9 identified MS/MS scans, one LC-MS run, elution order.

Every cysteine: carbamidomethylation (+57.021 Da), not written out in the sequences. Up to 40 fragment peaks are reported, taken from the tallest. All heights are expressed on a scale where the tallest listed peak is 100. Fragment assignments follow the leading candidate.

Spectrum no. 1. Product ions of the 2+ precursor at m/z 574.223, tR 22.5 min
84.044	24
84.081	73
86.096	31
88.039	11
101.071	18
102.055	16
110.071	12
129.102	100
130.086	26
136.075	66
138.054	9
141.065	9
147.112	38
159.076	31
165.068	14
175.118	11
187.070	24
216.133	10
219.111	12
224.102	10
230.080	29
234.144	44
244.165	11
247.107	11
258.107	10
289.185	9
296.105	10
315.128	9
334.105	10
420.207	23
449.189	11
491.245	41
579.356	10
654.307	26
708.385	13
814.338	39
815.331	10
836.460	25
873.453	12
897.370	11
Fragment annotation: 129.102 = y1-H2O, 84.081 = immonium K-NH3, 136.075 = immonium Y, 234.144 = y2, 491.245 = y5, 814.338 = y7, 147.112 = y1, 159.076 = a2, 654.307 = y6, 130.086 = y1-NH3, 84.044 = immonium E-H2O, 187.070 = b2, 420.207 = y4, 102.055 = immonium E, 897.370 = y8-CH4SO, 88.039 = a1, 334.105 = b3, 258.107 = internal AGE, 216.133 = y2-H2O
What it could be:
1. DAM[Oxidation]CYAGESK (confidence 0.99)
PTMs: oxidation on M3; Protein: Clathrin heavy chain (MEDL_5852, A0A8S3Q3R5)

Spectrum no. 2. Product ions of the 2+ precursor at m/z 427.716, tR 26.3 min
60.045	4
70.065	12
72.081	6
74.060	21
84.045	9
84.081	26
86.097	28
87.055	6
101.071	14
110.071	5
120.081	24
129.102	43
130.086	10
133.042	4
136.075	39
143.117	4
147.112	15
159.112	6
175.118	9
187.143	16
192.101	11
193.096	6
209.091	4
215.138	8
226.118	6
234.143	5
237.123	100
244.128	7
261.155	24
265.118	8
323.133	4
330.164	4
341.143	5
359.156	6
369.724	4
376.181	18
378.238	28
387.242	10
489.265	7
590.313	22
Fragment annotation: 237.123 = a2, 129.102 = y1-H2O, 136.075 = immonium Y, 86.097 = immonium L/I, 84.081 = immonium K-NH3, 261.155 = y2, 590.313 = y5, 74.060 = a1, 376.181 = y3, 187.143 = internal TI-CO, 147.112 = y1, 130.086 = y1-NH3, 265.118 = b2, 215.138 = internal TI, 244.128 = y2-NH3, 489.265 = y4, 87.055 = immonium N, 359.156 = y3-NH3, 330.164 = internal TID
What it could be:
1. TYTIDNK (confidence 0.99)
PTMs: none; Protein: Tetraspanin (MEDL_42970, A0A8S3T9A2)

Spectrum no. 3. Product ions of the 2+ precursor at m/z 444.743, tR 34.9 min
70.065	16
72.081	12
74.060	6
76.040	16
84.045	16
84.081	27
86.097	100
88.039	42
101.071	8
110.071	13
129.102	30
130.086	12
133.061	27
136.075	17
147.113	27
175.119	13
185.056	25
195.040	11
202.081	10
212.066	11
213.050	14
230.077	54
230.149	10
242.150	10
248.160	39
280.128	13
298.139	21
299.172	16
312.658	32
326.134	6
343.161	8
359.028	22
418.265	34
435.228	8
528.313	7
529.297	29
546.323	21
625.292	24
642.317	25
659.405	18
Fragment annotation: 86.097 = immonium L/I, 230.077 = b2, 88.039 = a1, 248.160 = y2, 418.265 = y4, 129.102 = y1-H2O, 529.297 = y5-NH3, 147.113 = y1, 84.081 = immonium K-NH3, 546.323 = y5, 659.405 = y6, 299.172 = internal IQG, 84.045 = immonium Q-NH3, 213.050 = b2-NH3, 130.086 = y1-NH3, 212.066 = b2-H2O, 242.150 = internal IQ, 202.081 = a2, 230.149 = y2-H2O, 101.071 = immonium Q, 343.161 = b3, 528.313 = y5-H2O, 74.060 = immonium T, 326.134 = b3-NH3
What it could be:
1. DNIQGITK (confidence 0.90)
PTMs: none

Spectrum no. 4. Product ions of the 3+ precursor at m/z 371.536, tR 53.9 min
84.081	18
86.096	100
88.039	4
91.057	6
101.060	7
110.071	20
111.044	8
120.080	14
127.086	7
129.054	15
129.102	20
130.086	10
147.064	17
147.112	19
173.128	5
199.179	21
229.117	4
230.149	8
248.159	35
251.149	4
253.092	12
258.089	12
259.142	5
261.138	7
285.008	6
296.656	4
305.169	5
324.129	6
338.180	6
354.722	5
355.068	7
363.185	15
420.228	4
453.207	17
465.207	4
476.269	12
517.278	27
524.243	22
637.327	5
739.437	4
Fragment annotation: 86.096 = immonium L/I, 248.159 = y2, 524.243 = b5, 110.071 = immonium H, 129.102 = y1-H2O, 147.112 = y1, 84.081 = immonium K-NH3, 453.207 = b4, 363.185 = y3, 253.092 = internal HD, 476.269 = y4, 130.086 = y1-NH3, 230.149 = y2-H2O, 338.180 = b3, 324.129 = internal HDA, 259.142 = y7^3+, 637.327 = b6, 173.128 = a2, 88.039 = immonium D, 251.149 = internal LH, 229.117 = internal LD
What it could be:
1. SLHDALLDTK (confidence 0.99)
PTMs: none; Protein: EIF3M (MEDL_783, A0A8S3PUC6)

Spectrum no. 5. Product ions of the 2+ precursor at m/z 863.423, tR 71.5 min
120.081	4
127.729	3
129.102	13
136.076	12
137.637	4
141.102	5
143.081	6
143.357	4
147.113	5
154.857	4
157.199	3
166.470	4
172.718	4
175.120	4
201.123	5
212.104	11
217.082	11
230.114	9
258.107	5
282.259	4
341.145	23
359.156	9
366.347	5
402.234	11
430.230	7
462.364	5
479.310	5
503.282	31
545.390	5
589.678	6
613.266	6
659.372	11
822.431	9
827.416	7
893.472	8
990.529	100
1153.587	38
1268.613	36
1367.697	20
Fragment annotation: 990.529 = y10, 1153.587 = y11, 1268.613 = y12, 503.282 = y5, 341.145 = b4-H2O, 1367.697 = y13, 129.102 = y1-H2O, 136.076 = immonium Y, 212.104 = b3-H2O, 659.372 = y7, 217.082 = internal SE, 402.234 = y4, 822.431 = y8, 359.156 = b4, 230.114 = b3, 893.472 = y9, 143.081 = b2, 201.123 = internal VT, 147.113 = y1
What it could be:
1. AASEVDYPAYGVTGPTK (confidence 0.99)
PTMs: none; Protein: Neural proliferation differentiation and control protein 1 (MEDL_7891, A0A8S3QCA6)

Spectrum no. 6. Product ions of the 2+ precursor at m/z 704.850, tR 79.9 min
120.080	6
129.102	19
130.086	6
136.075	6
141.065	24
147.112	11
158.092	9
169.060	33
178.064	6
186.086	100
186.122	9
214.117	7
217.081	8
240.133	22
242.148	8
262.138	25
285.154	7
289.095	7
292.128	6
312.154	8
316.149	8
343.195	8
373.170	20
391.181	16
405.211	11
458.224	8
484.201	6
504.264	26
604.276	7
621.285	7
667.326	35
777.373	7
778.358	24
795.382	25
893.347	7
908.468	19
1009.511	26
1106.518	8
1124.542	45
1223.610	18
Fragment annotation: 186.086 = b2, 1124.542 = y9, 667.326 = y5, 169.060 = b2-NH3, 504.264 = y4, 1009.511 = y8, 795.382 = y6, 262.138 = y2, 778.358 = y6-NH3, 373.170 = y3-H2O, 908.468 = y7, 129.102 = y1-H2O, 1223.610 = y10, 391.181 = y3, 147.112 = y1, 405.211 = internal IQY, 186.122 = internal NV-CO, 158.092 = a2, 242.148 = internal IQ, 458.224 = internal DTIQ, 343.195 = internal TIQ, 316.149 = internal VDT, 217.081 = internal DT, 285.154 = b3, 777.373 = y6-H2O, 214.117 = internal NV, 130.086 = y1-NH3, 136.075 = immonium Y, 484.201 = b5-NH3, 292.128 = internal QY
What it could be:
1. ANVDTIQYLEDK (confidence 0.99)
PTMs: none

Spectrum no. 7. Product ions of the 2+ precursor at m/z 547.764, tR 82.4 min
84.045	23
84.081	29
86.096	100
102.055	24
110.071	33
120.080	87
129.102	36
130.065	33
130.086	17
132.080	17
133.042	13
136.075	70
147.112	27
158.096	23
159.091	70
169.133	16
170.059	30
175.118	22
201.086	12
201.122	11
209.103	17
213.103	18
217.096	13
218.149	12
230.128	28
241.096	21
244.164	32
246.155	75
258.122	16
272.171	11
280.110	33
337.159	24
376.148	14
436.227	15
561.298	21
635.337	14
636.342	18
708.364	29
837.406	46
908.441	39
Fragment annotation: 120.080 = immonium F, 159.091 = immonium W, 837.406 = y6, 908.441 = y7, 129.102 = y1-H2O, 84.081 = immonium K-NH3, 708.364 = y5, 230.128 = a2, 147.112 = y1, 102.055 = immonium E, 84.045 = immonium E-H2O, 130.086 = y1-NH3, 258.122 = b2
What it could be:
1. WAEEERFK (confidence 0.90)
PTMs: none; Protein: TMEM237 (MEDL_30106, A0A8S3SAP5)

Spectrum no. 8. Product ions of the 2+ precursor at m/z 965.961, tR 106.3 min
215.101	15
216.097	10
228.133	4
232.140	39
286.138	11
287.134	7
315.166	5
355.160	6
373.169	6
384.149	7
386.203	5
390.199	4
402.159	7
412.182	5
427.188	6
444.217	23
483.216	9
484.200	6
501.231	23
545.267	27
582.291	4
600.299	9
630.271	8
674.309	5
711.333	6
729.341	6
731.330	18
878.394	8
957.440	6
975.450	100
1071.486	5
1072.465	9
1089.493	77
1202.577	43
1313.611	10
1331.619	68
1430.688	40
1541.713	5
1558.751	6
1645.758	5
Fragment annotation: 975.450 = y9, 1089.493 = y10, 1331.619 = y12, 1202.577 = y11, 1430.688 = y13, 232.140 = y2, 545.267 = y5, 501.231 = b5, 444.217 = y4, 731.330 = y7, 215.101 = b2, 286.138 = b3, 1313.611 = y12-H2O, 216.097 = internal SQ, 483.216 = b5-H2O, 600.299 = b6, 1072.465 = y10-NH3, 878.394 = y8, 287.134 = internal ASQ, 402.159 = internal DASQ, 355.160 = b4-H2O, 1558.751 = y14, 729.341 = b7, 957.440 = precursor-NH3^2+, 373.169 = b4, 711.333 = b7-H2O, 484.200 = b5-NH3, 427.188 = y4-NH3, 386.203 = internal ASQV, 1071.486 = y10-H2O, 315.166 = internal SQV, 674.309 = y6, 1541.713 = y14-NH3, 228.133 = internal QV, 582.291 = b6-H2O
What it could be:
1. VDASQVEINPFGETPDGR (confidence 0.99)
PTMs: none; Protein: Succinate--CoA ligase [GDP-forming] subunit beta, mitochondrial (MEDL_56265, A0A8S3UPA7)

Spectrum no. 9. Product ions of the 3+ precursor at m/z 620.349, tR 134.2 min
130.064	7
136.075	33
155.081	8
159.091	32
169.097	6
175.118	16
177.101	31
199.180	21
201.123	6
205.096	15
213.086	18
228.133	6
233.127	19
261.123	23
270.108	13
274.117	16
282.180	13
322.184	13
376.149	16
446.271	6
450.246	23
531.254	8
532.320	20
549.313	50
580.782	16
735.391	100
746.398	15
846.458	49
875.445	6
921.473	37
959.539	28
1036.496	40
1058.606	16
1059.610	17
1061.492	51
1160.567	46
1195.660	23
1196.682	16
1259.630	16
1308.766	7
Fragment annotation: 846.458 = y6, 159.091 = immonium W, 959.539 = y7, 1195.660 = y9, 532.320 = internal PAIIH, 1059.610 = y8 M+1, 1058.606 = y8, 175.118 = y1, 282.180 = internal PAI, 270.108 = b3, 322.184 = y2, 155.081 = b2, 1308.766 = y10
What it could be:
1. GPDPAIIHVLPQIWFR (confidence 0.99)
PTMs: none

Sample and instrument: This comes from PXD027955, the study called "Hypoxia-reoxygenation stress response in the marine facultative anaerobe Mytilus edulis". The sample under study is from Mytilus edulis. The digesting enzyme was trypsin. Measured on Q Exactive.